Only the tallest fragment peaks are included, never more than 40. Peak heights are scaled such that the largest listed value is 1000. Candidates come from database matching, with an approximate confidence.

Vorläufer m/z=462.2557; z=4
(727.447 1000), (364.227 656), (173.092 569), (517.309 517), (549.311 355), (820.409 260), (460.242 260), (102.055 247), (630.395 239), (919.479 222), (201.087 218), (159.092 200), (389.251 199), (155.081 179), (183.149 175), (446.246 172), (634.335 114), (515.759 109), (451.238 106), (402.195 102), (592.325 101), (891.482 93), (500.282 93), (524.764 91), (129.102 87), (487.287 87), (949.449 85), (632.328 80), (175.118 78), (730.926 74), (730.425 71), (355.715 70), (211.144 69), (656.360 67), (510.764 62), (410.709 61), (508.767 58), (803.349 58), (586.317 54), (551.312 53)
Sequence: AEWYREGKVPLQTLR (99%)
Modified residues: none | Error: +2.2 ppm | Share of listed intensity explained: 68% | Cleavages seen: 8 of 14 | Taxon: Akkermansia muciniphila | Precursor neutral mass: 1844.994 Da | Order not fixed by the main ion series: Y4-V9, T13-L14
Labelled peaks:
  175.118 y1
  389.251 y3
  517.309 y4
  630.395 y5
  727.447 y6
  364.227 y6^2+
  730.425 y12^2+
  487.287 y12^3+
  549.311 y13^3+
  592.325 y14^3+
  201.087 b2
  500.282 y4-NH3
  355.715 y6-NH3^2+
  173.092 a2
  183.149 int PL-CO
  211.144 int PL
  102.055 Imm-E
  159.092 Imm-W
  730.926 y12^2+ iso1

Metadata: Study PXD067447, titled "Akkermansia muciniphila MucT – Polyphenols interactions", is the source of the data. The sample derives from Akkermansia muciniphila ATCC BAA-835. Sample conditions: strain: MucT (ATCC BAA-835); material: cells; medium: basal medium; treatment: vehicle control; time: 21 h. Digestion protease: trypsin. Peptides were fragmented with HCD and the spectra were recorded on Orbitrap Exploris 480.